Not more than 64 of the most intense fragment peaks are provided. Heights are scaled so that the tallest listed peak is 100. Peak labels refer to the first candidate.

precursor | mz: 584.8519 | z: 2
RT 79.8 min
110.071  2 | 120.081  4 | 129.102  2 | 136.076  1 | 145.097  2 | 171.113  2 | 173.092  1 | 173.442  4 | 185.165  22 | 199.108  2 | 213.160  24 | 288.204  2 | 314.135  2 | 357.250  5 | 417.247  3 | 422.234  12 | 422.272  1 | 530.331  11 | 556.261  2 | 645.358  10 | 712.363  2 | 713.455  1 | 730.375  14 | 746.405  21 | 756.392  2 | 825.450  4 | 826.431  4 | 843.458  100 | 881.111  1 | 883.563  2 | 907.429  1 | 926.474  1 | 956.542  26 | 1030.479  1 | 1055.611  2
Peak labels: y2+ +RL = 288.204, y3+ +E = 417.247, y4+ +L = 530.331, y5+ +D = 645.358, y6+ +T = 746.405, y7+ +P = 843.458, y7++ = 422.234, y8+ +I = 956.542, y9+ +V = 1055.611, b2+ +IV = 213.160, y7-H2O+ = 825.450, y7-NH3+ = 826.431, a2+ = 185.165, PT-CO internal = 171.113, PT internal = 199.108, PTD internal = 314.135, PTDLE internal = 556.261, PTDLER internal = 712.363
Peptide: IVIPTDLERL [99%]
Modified residues: none
Calculated monoisotopic mass: 1167.6863 Da
Precursor mass error: +2.5 ppm
Intensity explained: 84%
Cleavages seen: 8 of 9
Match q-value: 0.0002
From protein: Syntaxin-17 (STX17, P56962)
Order not shown by the fragments: R9-L10

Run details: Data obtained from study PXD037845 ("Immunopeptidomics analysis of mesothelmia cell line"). Material from Homo sapiens was analysed. The workflow contained no protease digestion step. Instrument of acquisition: Orbitrap Fusion.